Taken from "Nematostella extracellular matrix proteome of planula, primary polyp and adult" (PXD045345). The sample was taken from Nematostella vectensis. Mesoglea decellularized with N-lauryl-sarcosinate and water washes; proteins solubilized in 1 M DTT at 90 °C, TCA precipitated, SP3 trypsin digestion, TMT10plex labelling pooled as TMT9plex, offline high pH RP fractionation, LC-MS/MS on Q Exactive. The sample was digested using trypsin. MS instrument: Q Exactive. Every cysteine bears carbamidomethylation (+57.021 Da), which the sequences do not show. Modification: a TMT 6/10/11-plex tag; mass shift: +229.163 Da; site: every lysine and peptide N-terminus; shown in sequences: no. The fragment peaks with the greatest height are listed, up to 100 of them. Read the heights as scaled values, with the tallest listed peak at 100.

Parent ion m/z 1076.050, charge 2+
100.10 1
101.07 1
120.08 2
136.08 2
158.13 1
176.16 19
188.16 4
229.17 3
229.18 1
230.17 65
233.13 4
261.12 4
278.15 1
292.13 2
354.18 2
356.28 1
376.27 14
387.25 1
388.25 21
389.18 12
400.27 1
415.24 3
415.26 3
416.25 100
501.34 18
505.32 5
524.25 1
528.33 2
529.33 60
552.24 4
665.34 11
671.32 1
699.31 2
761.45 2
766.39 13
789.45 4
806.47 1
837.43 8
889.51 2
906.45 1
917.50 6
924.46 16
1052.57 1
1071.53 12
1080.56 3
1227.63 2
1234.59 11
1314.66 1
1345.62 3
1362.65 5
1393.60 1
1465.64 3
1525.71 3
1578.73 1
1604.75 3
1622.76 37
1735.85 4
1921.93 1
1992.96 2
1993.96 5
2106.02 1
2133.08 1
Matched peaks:
| m/z | ion |
|---|---|
| 416.25 | b1 |
| 230.17 | intact tag |
| 529.33 | b2 |
| 1622.76 | y11 |
| 388.25 | a1 |
| 501.34 | a2 |
| 924.46 | y6 |
| 376.27 | y1 |
| 766.39 | y4 |
| 1071.53 | y7 |
| 389.18 | PYQ internal |
| 1234.59 | y8 |
| 665.34 | y3 |
| 837.43 | y5 |
| 917.50 | b5 |
| 505.32 | y2 |
| 1362.65 | y9 |
| 261.12 | PY internal |
| 789.45 | b4 |
| 233.13 | PY-CO internal |
| 1735.85 | y12 |
| 552.24 | PYQY internal |
| 1525.71 | y10 |
| 1604.75 | y11-H2O |
| 1080.56 | b6 |
| 1345.62 | y9-NH3 |
| 292.13 | YQ internal |
| 136.08 | imm Y |
| 761.45 | a4 |
| 889.51 | a5 |
| 1227.63 | b7 |
| 699.31 | PYQYF internal |
| 120.08 | imm F |
| 906.45 | y6-H2O |
| 1314.66 | b8 |
| 101.07 | imm Q |
| 1052.57 | a6 |
Sequences that fit:
1. WIPYQYFSATCEK: very strong, 99%
Modified residues: only the fixed ones; Monoisotopic mass: 2150.0912 Da; Cleavages seen: 12 of 12; Protein's organism: Nematostella vectensis